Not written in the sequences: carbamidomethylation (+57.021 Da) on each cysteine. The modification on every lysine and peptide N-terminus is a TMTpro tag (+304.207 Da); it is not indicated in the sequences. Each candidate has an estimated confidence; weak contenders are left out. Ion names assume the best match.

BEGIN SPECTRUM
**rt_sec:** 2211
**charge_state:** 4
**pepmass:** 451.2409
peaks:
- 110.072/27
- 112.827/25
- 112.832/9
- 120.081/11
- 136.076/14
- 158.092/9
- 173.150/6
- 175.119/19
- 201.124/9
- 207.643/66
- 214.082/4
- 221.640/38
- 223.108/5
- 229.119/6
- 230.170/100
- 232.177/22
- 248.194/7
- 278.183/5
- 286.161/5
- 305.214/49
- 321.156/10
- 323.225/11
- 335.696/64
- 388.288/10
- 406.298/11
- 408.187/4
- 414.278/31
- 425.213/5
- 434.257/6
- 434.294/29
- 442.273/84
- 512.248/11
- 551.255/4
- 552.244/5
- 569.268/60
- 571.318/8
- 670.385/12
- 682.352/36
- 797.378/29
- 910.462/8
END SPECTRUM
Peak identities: b1 +E 434.257, b2 +H 571.318, b2²⁺ 286.161, y1-NH3 434.294, immonium H 110.072, immonium F 120.081, intact tag 305.214
Ranked matches:
1. EHFSSCGEIK, probability 60%
Neutral mass: 1800.934 Da
Probably mixed in: HLDIGSSYR, charge 3, m/z 451.25; its peaks: y1 175.119, y3 425.213, y4 512.248, y5 569.268, b3 670.385, y6 682.352, y7 797.378, y8 910.462

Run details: The sample analysed here came from Arabidopsis thaliana. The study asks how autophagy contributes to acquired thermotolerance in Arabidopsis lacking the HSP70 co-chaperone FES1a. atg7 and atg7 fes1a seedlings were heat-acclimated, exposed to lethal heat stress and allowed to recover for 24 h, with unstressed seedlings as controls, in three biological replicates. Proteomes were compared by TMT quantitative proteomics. Sample conditions: material: seedlings; medium: MS solid medium. Protease: trypsin. The fragmentation method was HCD, and the measurements were made on Q Exactive HF.